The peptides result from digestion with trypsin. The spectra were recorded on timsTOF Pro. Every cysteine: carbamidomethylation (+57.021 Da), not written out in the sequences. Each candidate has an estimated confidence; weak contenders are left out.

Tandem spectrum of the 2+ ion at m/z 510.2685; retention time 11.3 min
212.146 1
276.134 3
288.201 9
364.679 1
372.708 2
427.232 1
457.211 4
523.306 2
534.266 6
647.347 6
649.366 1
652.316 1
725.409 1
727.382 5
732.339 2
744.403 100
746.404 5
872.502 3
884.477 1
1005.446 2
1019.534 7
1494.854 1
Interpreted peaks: 288.201 -> y2 +LR, 534.266 -> y4 +MD, 647.347 -> y5 +I, 744.403 -> y6 +P, 372.708 -> y6^2, 872.502 -> y7 +K, 276.134 -> b2 +M[Oxidation]K, 732.339 -> b6, 727.382 -> y6-NH3, 1019.534 -> prec, 457.211 -> int. PIMD
Likeliest peptide: M[Oxidation]KPIMDLR (almost certain, 99%)
Formula: C43H78N12O12S2 | Monoisotopic mass: 1018.5304 Da | Mass error: -7.8 ppm | Explained intensity: 89% | Bonds covered: 5 of 7 | Specificity: one end was not made by the enzyme